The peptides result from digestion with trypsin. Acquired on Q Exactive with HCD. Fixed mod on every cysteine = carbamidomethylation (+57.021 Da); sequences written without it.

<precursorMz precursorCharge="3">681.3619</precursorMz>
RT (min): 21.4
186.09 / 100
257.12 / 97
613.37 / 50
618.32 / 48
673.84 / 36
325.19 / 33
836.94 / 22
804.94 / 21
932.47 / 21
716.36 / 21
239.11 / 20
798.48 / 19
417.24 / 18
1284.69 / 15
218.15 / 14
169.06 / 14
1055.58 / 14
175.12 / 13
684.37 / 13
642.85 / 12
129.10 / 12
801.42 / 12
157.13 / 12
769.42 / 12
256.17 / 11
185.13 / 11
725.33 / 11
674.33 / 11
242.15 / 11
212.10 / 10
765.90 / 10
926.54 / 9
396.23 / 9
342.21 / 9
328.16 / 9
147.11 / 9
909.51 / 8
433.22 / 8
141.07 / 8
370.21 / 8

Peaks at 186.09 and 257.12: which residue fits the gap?
The observed gap, 71.03, agrees with the residue mass of alanine (A), 71.04.

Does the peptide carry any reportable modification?
Yes. To be listed: oxidation on M8.

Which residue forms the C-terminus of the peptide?
Lysine, i.e. K.

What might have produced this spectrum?
- ANAIAAVM(+15.99)TQEQGKPVAQAK 99%

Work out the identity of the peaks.
y(1)-18 at 129.10; y(1) at 147.11; int AI-28 at 157.13; b(2)-17 at 169.06; int AI at 185.13; b(2) at 186.09; y(2) at 218.15; b(3)-18 at 239.11; int AAV at 242.15; int AIA at 256.17; b(3) at 257.12; a(4) at 342.21; b(4) at 370.21; int PVAQ at 396.23; y(4) at 417.24; y(6) at 613.37; y(12)^2 at 642.85; y(13)-64^2 at 684.37; y(13)^2 at 716.36; y(14)^2 at 765.90; y(15)-64^2 at 769.42; y(8) at 798.48; y(15)^2 at 801.42; y(16)-64^2 at 804.94; y(16)^2 at 836.94; y(9)-17 at 909.51; y(9) at 926.54; y(10) at 1055.58; y(12) at 1284.69

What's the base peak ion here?
The peak at m/z 186.09 belongs to b(2), i.e. the first 2 residues (AN), charge 1+.

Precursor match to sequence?
Error +0.6 ppm vs. calculated m/z 681.3615.

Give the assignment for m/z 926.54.
That peak, m/z 926.54, is y(9): the last 9 residues (QGKPVAQAK), charge 1+.

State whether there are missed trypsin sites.
There are none.